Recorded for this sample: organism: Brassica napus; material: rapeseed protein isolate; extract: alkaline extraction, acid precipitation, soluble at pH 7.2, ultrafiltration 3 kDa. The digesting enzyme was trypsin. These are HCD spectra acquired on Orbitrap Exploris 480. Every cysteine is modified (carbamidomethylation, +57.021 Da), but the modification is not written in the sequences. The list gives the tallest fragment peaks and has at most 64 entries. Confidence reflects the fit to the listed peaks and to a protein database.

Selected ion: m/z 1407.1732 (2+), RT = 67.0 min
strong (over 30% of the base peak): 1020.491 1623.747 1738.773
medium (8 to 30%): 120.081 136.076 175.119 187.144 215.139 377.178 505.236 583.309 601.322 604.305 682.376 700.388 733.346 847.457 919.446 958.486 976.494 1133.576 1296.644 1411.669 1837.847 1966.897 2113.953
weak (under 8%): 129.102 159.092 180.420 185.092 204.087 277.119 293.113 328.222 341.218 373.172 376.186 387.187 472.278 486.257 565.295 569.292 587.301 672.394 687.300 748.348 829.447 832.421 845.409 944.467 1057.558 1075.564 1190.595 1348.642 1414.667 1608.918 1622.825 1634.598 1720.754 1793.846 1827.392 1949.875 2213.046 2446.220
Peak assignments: y1 +R 175.12 | y3 +SD 377.18 | y4 +Q 505.24 | y5 +V 604.31 | y6 +E 733.35 | y7 +V 832.42 | y8 +S 919.45 | y9 +T 1020.49 | y10 +I 1133.58 | y11 +Y 1296.64 | y12 +D 1411.67 | y14 +PD 1623.75 | y15 +D 1738.77 | y16 +V 1837.85 | y17 +E 1966.90 | y18 +F 2113.95 | b2 +TL 215.14 | b3 +L 328.22 | b5 +GS 472.28 | b6 +E 601.32 | b7 +V 700.39 | b8 +F 847.46 | b9 +E 976.49 | b10 +V 1075.56 | b11 +D 1190.60 | b16 1793.85 | y15-H2O 1720.75 | y17-NH3 1949.88 | b6-H2O 583.31 | b7-H2O 682.38 | b8-H2O 829.45 | b9-H2O 958.49 | b10-H2O 1057.56 | a2 187.14 | a7 672.39 | int. FE 277.12 | int. GSEV 373.17 | int. EVF 376.19 | int. LGSE 387.19 | imm(F) 120.08 | imm(Y) 136.08
Proposed peptide: TLLGSEVFEVDPDDYITSVEVQSDR [99%]
Precursor mass error: +1.0 ppm
Measured neutral mass: 2812.332 Da
Residues the ladder does not order: T1-L2, G4-S5, P12-D13, S23-D24